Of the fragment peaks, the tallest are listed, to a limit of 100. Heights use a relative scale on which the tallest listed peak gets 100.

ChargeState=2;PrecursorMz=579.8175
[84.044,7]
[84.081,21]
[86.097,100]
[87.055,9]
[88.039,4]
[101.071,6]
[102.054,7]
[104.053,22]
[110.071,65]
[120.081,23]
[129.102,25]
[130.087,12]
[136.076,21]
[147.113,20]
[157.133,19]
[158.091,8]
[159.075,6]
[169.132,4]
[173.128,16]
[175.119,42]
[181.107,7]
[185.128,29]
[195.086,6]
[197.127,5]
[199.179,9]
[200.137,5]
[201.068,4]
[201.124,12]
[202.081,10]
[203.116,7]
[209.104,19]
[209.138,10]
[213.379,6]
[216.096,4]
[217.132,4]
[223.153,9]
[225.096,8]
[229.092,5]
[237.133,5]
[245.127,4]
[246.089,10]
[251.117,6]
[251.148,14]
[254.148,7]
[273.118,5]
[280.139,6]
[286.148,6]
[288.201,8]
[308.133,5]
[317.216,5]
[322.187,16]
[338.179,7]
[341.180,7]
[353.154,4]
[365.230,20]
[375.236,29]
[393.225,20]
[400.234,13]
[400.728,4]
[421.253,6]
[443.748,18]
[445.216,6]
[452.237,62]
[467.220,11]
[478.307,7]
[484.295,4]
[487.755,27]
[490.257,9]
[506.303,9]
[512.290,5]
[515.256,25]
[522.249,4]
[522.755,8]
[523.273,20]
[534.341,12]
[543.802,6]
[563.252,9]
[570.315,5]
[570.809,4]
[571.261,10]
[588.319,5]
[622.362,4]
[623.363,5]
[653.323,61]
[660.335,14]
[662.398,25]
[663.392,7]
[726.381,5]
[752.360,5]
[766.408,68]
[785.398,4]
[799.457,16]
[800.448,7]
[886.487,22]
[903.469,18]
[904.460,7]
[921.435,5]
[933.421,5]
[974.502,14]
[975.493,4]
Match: LAAHLYDSLR
Posterior probability: 99%
Formula: C52H83N15O15
Monoisotopic mass: 1157.6193 Da
Mass error: +1.0 ppm
Bond coverage: 9 of 9
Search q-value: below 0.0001
Measured neutral mass: 1157.620 Da
Peaks accounted for:
m/z 175.119: y1 +R
m/z 288.201: y2 +L
m/z 375.236: y3 +S
m/z 490.257: y4 +D
m/z 653.323: y5 +Y
m/z 766.408: y6 +L
m/z 903.469: y7 +H
m/z 452.237: y7 2+
m/z 974.502: y8 +A
m/z 487.755: y8 2+
m/z 523.273: y9 2+ +A
m/z 185.128: b2 +LA
m/z 393.225: b4 +AH
m/z 506.303: b5 +L
m/z 158.091: y1-NH3
m/z 157.133: a2
m/z 365.230: a4
m/z 570.809: prec-H2O 2+
m/z 173.128: internal-SL-CO
m/z 181.107: internal-AH-CO
m/z 201.124: internal-SL
m/z 209.104: internal-AH
m/z 223.153: internal-HL-CO
m/z 251.148: internal-HL
m/z 280.139: internal-AAH
m/z 322.187: internal-AHL
m/z 86.097: L/I immonium
m/z 88.039: D immonium
m/z 110.071: H immonium
m/z 136.076: Y immonium

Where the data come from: The material is from Maribacter sp. MAR_2009_72. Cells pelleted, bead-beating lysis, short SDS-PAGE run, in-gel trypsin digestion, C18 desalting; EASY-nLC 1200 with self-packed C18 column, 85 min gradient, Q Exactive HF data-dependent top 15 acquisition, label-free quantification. Sample details: strain: MAR_2009_72 (DSM 29384); material: cells; medium: HaHa_100V with 0.3 g/L casamino acids; treatment: galactose; dose: 2 g/L; time: harvest at OD600 0.25. The peptides result from digestion with trypsin. MS instrument: Q Exactive HF | fragmentation: HCD.